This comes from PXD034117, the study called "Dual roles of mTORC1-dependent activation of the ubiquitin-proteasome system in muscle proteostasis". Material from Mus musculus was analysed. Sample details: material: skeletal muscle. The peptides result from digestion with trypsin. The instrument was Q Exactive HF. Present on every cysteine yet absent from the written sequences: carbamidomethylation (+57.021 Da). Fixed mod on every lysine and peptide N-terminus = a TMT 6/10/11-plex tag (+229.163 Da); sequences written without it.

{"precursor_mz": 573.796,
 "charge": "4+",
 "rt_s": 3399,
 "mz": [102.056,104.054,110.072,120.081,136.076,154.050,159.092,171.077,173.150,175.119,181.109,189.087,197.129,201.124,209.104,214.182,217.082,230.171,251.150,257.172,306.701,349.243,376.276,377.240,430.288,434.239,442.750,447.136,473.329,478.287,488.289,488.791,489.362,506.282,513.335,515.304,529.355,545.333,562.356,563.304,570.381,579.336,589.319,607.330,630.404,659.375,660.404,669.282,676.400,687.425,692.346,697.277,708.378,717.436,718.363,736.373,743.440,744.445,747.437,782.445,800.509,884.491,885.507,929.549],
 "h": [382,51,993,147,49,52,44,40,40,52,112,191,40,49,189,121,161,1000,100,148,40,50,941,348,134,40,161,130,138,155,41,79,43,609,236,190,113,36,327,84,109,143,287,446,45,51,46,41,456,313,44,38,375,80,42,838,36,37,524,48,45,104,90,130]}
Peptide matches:
1. FETEISEDDIHANWK (99%)
PTMs: only the fixed ones | Theoretical neutral mass: 2291.1476 Da | Explained intensity: 77% | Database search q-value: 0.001 | From protein: Titin (Ttn, A2ASS6) | Residues: 13915-13929 | Taxon: Mus musculus | Neutral mass: 2291.155 Da
Explained peaks: immonium E (102.056), immonium H (110.072), immonium F (120.081), immonium W (159.092), HA-CO internal (181.109), SE-CO internal (189.087), IS internal (201.124), HA internal (209.104), SE internal (217.082), whole tag (230.171), IH internal (251.150), a1 (349.243), y1 (376.276), b1 (377.240), y5-NH3^2 (434.239), y5^2 (442.750), SEDD internal (447.136), a2 (478.287), b2 (506.282), y2-NH3 (545.333), y2 (562.356), a3 (579.336), b3-H2O (589.319), b3 (607.330), y3-NH3 (659.375), y3 (676.400), a4 (708.378), b4-H2O (718.363), b4 (736.373), y4 (747.437), y5 (884.491)
Likely co-fragmented peptide: TVVTGIEMFHK (3+, m/z 574.00): b2 (430.288), y2 (513.335), b3 (529.355), b4 (630.404), y3 (660.404), b5 (687.425), b6 (800.509), b7 (929.549)